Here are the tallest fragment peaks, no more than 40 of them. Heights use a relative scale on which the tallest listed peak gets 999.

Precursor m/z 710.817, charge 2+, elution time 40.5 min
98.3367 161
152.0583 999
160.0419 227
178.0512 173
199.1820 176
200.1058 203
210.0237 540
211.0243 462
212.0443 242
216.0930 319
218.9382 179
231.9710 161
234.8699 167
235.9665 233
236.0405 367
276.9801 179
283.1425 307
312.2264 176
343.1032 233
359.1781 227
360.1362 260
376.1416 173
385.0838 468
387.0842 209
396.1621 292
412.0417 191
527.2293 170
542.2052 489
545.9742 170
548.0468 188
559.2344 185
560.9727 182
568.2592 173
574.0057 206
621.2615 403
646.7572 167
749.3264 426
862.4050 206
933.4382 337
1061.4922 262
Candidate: C[+57.0215]AQQALQGEMER - 90%
Mods: carbamidomethylation on C1 | Elemental formula: C55H93N19O21S2 | Theoretical neutral mass: 1419.6235 Da | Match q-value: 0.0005 | Protein match: GRIP domain-containing protein (CHLRE_05g236050v5, A0A2K3DSS4) | Order taken from the database: C1-Q3, G8-R12
Peak labels: 343.1032 = b3-NH3; 360.1362 = b3; 542.2052 = b5-NH3; 559.2344 = b5; 621.2615 = y5; 749.3264 = y6; 862.4050 = y7; 933.4382 = y8; 1061.4922 = y9

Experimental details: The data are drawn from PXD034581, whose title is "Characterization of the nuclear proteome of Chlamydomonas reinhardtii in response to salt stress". The sample material stems from Chlamydomonas reinhardtii. Sample conditions: strain: CC-503 cw92 mt+; material: cells; extract: nuclear proteins; medium: TAP medium; time: 24 h. The digestion used trypsin. Measured on maXis.